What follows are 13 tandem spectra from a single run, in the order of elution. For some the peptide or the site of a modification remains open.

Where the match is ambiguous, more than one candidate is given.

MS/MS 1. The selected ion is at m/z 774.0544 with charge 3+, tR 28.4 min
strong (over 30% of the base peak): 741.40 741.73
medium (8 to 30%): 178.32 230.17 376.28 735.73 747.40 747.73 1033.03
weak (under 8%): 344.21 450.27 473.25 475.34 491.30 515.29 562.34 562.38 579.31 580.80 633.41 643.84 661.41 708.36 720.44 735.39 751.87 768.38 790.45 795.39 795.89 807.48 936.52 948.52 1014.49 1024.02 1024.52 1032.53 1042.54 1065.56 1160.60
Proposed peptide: (tmt)-NEK(tmt)S(ph)EEEQSSASVK(tmt) as its M+1 isotope, probable
Theoretical neutral mass: 2318.1611 Da | Order not shown by the fragments: K3-Q8
Explained peaks: whole tag at 230.17, b(1) at 344.21, y(1) at 376.28, b(4)-H3PO4 2+ at 450.27, b(2) at 473.25, y(2) at 475.34, y(3) at 562.38, b(6)-H3PO4 2+ at 579.31, y(4) at 633.41, b(7)-H3PO4 2+ at 643.84, y(5) at 720.44, y(6)-NH3 at 790.45, y(6) at 807.48

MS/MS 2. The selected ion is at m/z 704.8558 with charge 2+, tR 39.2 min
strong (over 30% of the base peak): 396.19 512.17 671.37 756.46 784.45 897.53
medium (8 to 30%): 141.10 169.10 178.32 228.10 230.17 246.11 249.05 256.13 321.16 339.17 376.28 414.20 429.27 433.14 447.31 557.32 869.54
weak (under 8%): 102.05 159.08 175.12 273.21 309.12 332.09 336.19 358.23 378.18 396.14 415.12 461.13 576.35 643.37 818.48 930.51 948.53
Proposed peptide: (tmt)-GAAQNIIPAST(ph)G, likely or (tmt)-GAAQNIIPAS(ph)TG, unlikely
Explained peaks (best match): int(PA-CO) at 141.10, y(2)-H3PO4 at 159.08, int(PA) at 169.10, whole tag at 230.17, y(3)-H3PO4 at 246.11, int(PAS) at 256.13, b(2) at 358.23, y(5)-H3PO4 at 414.20, y(4) at 415.12, b(3) at 429.27, y(5) at 512.17, b(4) at 557.32, a(5) at 643.37, b(5) at 671.37, a(6) at 756.46, b(6) at 784.45, a(7) at 869.54, b(7) at 897.53

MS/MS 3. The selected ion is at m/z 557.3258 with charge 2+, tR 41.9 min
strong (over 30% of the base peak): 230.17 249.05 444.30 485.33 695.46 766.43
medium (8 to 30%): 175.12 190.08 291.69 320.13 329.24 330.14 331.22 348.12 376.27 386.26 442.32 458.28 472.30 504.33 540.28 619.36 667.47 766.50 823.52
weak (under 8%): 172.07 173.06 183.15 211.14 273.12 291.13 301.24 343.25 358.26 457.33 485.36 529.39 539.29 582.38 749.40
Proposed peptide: (tmt)-GVVPLAGTNG, confident
Theoretical neutral mass: 1112.6393 Da | Order not shown by the fragments: G1-V2, N9-G10
Explained peaks: y(2)-H2O at 172.07, y(2)-NH3 at 173.06, y(2) at 190.08, whole tag at 230.17, y(3)-H2O at 273.12, y(3) at 291.13, y(4)-H2O at 330.14, a(2) at 358.26, b(2) at 386.26, a(3) at 457.33, b(3) at 485.33, b(4) at 582.38, a(5) at 667.47, b(5) at 695.46, b(6) at 766.50, b(7) at 823.52

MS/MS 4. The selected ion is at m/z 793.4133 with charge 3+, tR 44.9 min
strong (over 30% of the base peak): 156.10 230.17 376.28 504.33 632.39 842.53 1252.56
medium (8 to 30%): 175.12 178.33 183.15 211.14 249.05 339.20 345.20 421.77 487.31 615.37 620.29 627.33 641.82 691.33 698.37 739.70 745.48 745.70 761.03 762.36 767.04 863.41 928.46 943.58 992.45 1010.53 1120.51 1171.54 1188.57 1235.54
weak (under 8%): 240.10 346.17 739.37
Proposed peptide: (tmt)-DEM(ox)VATEQERTPLQQK(tmt) as its M+1 isotope, possible or (tmt)-DEM(ox)VATEQ(deam)ERTPLQQK(tmt), possible
Explained peaks (best match): whole tag at 230.17, int(PLQ) at 339.20, b(1) at 345.20, y(1) at 376.28, y(5) 2+ at 421.77, y(2)-NH3 at 487.31, y(2) at 504.33, y(3)-NH3 at 615.37, y(3) at 632.39, y(4) at 745.48, y(5) at 842.53, b(14)-H2O 2+ at 928.46, y(6) at 943.58

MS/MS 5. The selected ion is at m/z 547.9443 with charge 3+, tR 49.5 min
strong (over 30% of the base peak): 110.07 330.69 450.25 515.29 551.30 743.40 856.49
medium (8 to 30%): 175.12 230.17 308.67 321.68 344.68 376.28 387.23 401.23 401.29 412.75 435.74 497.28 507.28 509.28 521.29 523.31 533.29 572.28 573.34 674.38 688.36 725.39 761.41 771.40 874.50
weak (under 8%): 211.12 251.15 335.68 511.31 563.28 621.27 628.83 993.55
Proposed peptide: (tmt)-GYTHLS(ph)TGDLLR, confident
Theoretical neutral mass: 1640.8126 Da | Order not shown by the fragments: G1-Y2, G8-D9
Explained peaks: imm(H) at 110.07, y(1) at 175.12, whole tag at 230.17, int(HL) at 251.15, b(4)-H2O 2+ at 335.68, b(4) 2+ at 344.68, b(5) 2+ at 401.23, y(3) at 401.29, b(6)-H3PO4 2+ at 435.74, b(2) at 450.25, y(9)-H3PO4 2+ at 497.28, p-H3PO4 3+ at 515.29, a(3) at 523.31, b(3)-H2O at 533.29, b(3) at 551.30, b(9)-H3PO4 2+ at 572.28, y(5) at 573.34, b(9) 2+ at 621.27, b(10)-H3PO4 2+ at 628.83, y(6) at 674.38, b(4) at 688.36, y(7)-H3PO4 at 743.40, y(8)-H3PO4 at 856.49, y(9)-H3PO4 at 993.55

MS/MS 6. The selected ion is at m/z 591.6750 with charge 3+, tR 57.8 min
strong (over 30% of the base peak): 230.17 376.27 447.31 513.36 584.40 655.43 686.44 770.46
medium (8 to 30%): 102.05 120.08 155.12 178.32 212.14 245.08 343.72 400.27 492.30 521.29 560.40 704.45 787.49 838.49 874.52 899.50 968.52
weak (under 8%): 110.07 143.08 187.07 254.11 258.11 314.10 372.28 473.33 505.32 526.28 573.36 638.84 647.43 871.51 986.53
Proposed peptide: (tmt)-GILAADEST(-h2o)GSIAK(tmt), likely or (tmt)-GILAADESTGS(-h2o)IAK(tmt), unlikely
Explained peaks (best match): imm(E) at 102.05, int(AA) at 143.08, int(AD) at 187.07, whole tag at 230.17, int(DE) at 245.08, int(AAD) at 258.11, y(5)-H2O 2+ at 343.72, a(2) at 372.28, y(1) at 376.27, b(2) at 400.27, y(2) at 447.31, b(3) at 513.36, y(3) at 560.40, b(4) at 584.40, y(4) at 647.43, b(5) at 655.43, y(5)-H2O at 686.44, y(5) at 704.45, b(6) at 770.46, y(6) at 787.49, a(7) at 871.51, y(7) at 874.52, b(7) at 899.50, b(8)-H2O at 968.52, b(8) at 986.53

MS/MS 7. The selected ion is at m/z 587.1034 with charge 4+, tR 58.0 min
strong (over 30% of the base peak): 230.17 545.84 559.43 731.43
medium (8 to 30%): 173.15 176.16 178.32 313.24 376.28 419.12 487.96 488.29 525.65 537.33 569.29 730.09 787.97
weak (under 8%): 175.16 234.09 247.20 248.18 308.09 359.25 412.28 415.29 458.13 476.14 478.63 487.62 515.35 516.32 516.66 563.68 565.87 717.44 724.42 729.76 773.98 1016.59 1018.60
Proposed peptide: (tmt)-GK(tmt)QAFT(-h2o)QQIEELK(tmt)R, unlikely or (tmt)-QQK(tmt)EITQLQAEITK(tmt), unlikely
Explained peaks (best match): whole tag at 230.17, y(2)-NH3 at 515.35, b(6) 2+ at 537.33, b(13) 3+ at 724.42

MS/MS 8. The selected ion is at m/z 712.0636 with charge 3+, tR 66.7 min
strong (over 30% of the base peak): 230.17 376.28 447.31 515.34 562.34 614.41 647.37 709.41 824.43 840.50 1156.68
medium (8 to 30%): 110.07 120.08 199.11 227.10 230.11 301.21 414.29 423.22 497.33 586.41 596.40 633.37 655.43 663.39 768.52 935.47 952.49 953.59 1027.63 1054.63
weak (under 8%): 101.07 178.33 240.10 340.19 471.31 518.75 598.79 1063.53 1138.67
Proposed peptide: (tmt)-ALTVPELTQQDFDAK(tmt), likely
Explained peaks: imm(Q) at 101.07, imm(F) at 120.08, int(PE-CO) at 199.11, int(PE) at 227.10, int(TQ) at 230.11, whole tag at 230.17, b(1) at 301.21, int(PEL) at 340.19, y(1) at 376.28, b(2) at 414.29, y(2) at 447.31, b(3)-H2O at 497.33, b(3) at 515.34, y(3) at 562.34, a(4) at 586.41, b(4)-H2O at 596.40, b(4) at 614.41, y(4) at 709.41, y(5) at 824.43, b(6) at 840.50, y(6)-NH3 at 935.47, y(6) at 952.49, b(7) at 953.59, b(8) at 1054.63, y(7)-NH3 at 1063.53

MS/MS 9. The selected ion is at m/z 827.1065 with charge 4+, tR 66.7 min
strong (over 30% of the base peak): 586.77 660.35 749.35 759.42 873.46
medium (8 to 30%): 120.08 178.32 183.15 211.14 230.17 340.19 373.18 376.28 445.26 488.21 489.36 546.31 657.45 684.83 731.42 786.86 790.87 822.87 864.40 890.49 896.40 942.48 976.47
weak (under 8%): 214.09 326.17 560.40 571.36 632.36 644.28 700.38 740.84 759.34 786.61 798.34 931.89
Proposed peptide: (tmt)-TNTNVNC(mmts)PIEC(mmts)FMPLDVQADRDDSRE as its M+2 isotope, unlikely or (tmt)-TNTNVNC(mmts)PIEC(mmts)FMPLDVQ(deam)ADRDDSRE as its M+1 isotope, unlikely
Explained peaks (best match): imm(F) at 120.08, int(PI-CO) at 183.15, int(PI) at 211.14, whole tag at 230.17, int(PLD) at 326.17, int(PIE) at 340.19, y(3)-H2O at 373.18, b(2) at 445.26, y(4)-H2O at 488.21, b(3) at 546.31, y(10)-H2O 2+ at 586.77, a(4) at 632.36, y(11)-H2O 2+ at 644.28, b(4) at 660.35, a(5) at 731.42, y(13)-H2O 2+ at 749.35, y(6)-H2O at 759.34, b(5) at 759.42, b(6) at 873.46

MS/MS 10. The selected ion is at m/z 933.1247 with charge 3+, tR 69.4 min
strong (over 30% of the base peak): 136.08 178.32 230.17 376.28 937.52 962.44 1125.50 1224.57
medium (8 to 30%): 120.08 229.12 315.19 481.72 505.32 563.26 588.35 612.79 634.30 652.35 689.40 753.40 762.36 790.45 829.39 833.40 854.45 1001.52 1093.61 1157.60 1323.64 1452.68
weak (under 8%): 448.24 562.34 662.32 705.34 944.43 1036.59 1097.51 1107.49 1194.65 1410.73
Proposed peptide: (tmt)-W(diox)GEAGAEYVVESTGVFTTM(ox)EK(tmt), probable
Theoretical neutral mass: 2796.3570 Da | Order not shown by the fragments: G2-E3, S12-T13, G14-V15
Explained peaks: imm(F) at 120.08, imm(Y) at 136.08, int(VE) at 229.12, whole tag at 230.17, y(1) at 376.28, b(1) at 448.24, y(2) at 505.32, y(3)-CH4SO at 588.35, b(3) at 634.30, y(3) at 652.35, y(4)-CH4SO at 689.40, b(4) at 705.34, y(4) at 753.40, b(5) at 762.36, y(5)-CH4SO at 790.45, b(6) at 833.40, y(5) at 854.45, y(6)-CH4SO at 937.52, b(7)-H2O at 944.43, b(7) at 962.44, y(6) at 1001.52, y(7)-CH4SO at 1036.59, y(8)-CH4SO at 1093.61, a(8) at 1097.51, b(8)-H2O at 1107.49, b(8) at 1125.50, y(8) at 1157.60, y(9)-CH4SO at 1194.65, b(9) at 1224.57, b(10) at 1323.64, y(11)-CH4SO at 1410.73, b(11) at 1452.68

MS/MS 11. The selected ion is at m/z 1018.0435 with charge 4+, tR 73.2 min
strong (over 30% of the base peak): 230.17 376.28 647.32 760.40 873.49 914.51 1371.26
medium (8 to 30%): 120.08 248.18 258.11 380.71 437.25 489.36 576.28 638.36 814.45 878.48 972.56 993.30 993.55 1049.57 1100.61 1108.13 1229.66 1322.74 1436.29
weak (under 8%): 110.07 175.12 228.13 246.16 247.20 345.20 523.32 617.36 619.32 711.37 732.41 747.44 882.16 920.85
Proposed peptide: (tmt)-DSSGALIVQEPPSFVTK(tmt)PGS(ph)RDVLPGSAVC(mmts)LK(tmt) as its M+1 isotope, probable
Theoretical neutral mass: 4067.1445 Da | Order not shown by the fragments: S2-G4, P11-K17, P18-L24, P25-V29
Explained peaks: imm(F) at 120.08, int(VQ) at 228.13, whole tag at 230.17, int(QE) at 258.11, b(1) at 345.20, y(1) at 376.28, y(2) at 489.36, b(4) at 576.28, a(5) at 619.32, y(3) at 638.36, b(5) at 647.32, a(6) at 732.41, b(6) at 760.40, b(7) at 873.49, y(6)-NH3 at 878.48, b(8) at 972.56, p-H3PO4 4+ at 993.30, p-H3PO4 4+ isotope at 993.55, y(8) at 1049.57, b(9) at 1100.61, b(17) 2+ at 1108.13, b(10) at 1229.66, y(21)-H3PO4 2+ at 1322.74, y(22)-H3PO4 2+ at 1371.26

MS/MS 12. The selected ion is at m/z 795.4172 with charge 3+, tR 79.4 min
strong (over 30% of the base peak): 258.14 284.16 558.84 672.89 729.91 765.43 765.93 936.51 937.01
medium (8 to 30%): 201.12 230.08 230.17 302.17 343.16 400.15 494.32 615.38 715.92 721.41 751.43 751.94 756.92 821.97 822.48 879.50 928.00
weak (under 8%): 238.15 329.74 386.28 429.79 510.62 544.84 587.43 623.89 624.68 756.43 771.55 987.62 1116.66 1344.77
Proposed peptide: (tmt)-K(tmt)AISEELDNALNDITS(ph)L, likely or (tmt)-K(tmt)AISEELDNALNDIT(ph)SL, unlikely
Explained peaks (best match): y(2)-H3PO4 at 201.12, int(DN) at 230.08, whole tag at 230.17, y(3)-H3PO4 at 302.17, b(2) 2+ at 329.74, int(LDN) at 343.16, b(3) 2+ at 386.28, y(3) at 400.15, b(4) 2+ at 429.79, b(5) 2+ at 494.32, b(6) 2+ at 558.84, b(1) at 587.43, b(7) 2+ at 615.38, b(8) 2+ at 672.89, b(9)-NH3 2+ at 721.41, b(9) 2+ at 729.91, b(10)-H2O 2+ at 756.43, b(10)-NH3 2+ at 756.92, b(10) 2+ at 765.43, b(10) 2+ isotope at 765.93, b(3) at 771.55, b(11) 2+ at 821.97, b(11) 2+ isotope at 822.48, b(13)-NH3 2+ at 928.00, b(13) 2+ at 936.51, b(13) 2+ isotope at 937.01, b(5) at 987.62, b(6) at 1116.66, b(8) at 1344.77

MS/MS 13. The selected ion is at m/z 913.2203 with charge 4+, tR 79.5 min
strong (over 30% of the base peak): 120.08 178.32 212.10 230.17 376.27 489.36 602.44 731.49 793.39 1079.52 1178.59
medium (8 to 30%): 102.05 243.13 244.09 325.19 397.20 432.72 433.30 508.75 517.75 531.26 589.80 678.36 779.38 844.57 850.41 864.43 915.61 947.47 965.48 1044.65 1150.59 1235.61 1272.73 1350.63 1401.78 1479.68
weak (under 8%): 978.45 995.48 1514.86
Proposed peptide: (tmt)-YGK(succ)DATNVGDEGGFAPNILENNEALELLK(tmt), probable
Theoretical neutral mass: 3648.8565 Da | Order not shown by the fragments: Y1-K3, G12-I18
Explained peaks: imm(E) at 102.05, imm(F) at 120.08, int(PN) at 212.10, whole tag at 230.17, int(LE) at 243.13, int(EN) at 244.09, int(PNI) at 325.19, y(1) at 376.27, b(4) 2+ at 397.20, b(5) 2+ at 432.72, y(2) at 489.36, b(7)-H2O 2+ at 531.26, b(8) 2+ at 589.80, y(3) at 602.44, b(3) at 678.36, y(4) at 731.49, b(4) at 793.39, y(5) at 844.57, b(5) at 864.43, y(6) at 915.61, b(6)-H2O at 947.47, b(6) at 965.48, y(7) at 1044.65, b(7) at 1079.52, a(8) at 1150.59, b(8) at 1178.59, b(9) at 1235.61, y(9) at 1272.73, b(10) at 1350.63, y(10) at 1401.78, b(11) at 1479.68, y(11) at 1514.86

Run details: organism=Mus musculus. Sample conditions: strain: C57BL/6J; material: quadriceps muscle; extract: TiO2 phosphopeptide enrichment (acetyl-lysine flow-through); sex: female; mixed groups: young, aged, aged + Corylin, pooled reference. Protease used: trypsin. The mass spectrometer used for acquisition was Orbitrap Fusion Lumos.